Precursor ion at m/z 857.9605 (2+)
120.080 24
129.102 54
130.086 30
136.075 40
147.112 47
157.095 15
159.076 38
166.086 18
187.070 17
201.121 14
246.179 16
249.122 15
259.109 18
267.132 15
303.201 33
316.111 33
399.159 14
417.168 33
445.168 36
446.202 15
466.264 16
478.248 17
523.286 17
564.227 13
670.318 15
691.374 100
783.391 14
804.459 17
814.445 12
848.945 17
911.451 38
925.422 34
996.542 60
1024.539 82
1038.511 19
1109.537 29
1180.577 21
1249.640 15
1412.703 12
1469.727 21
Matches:
1. PRTGEEIQIPAGYGVK: 99%
PTMs: none
Formula: C76H123N21O24
Backbone bonds with an ion: 9 of 15
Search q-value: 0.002
Neutral mass: 1713.906 Da
Specificity: one end was not made by the enzyme
Explained peaks:
- 147.112: y1 +K
- 246.179: y2 +V
- 303.201: y3 +G
- 466.264: y4 +Y
- 523.286: y5 +G
- 691.374: y7 +PA
- 804.459: y8 +I
- 670.318: b6
- 783.391: b7 +I
- 911.451: b8 +Q
- 1024.539: b9 +I
- 1249.640: b12 +PAG
- 1412.703: b13 +Y
- 1469.727: b14 +G
- 129.102: y1-18
- 130.086: y1-17
- 996.542: a9
- 848.945: p-18(2+)
- 157.095: int. GV
- 159.076: int. TG
- 187.070: int. GE
- 316.111: int. GEE
- 446.202: int. PAGYG
- 136.075: imm Y

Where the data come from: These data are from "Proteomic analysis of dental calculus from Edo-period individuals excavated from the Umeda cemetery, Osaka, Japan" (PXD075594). Conditions of this sample: organism: Homo sapiens; material: dental calculus (archaeological). Peptides were produced with trypsin as the protease. Run on Q Exactive Plus, fragmented with HCD.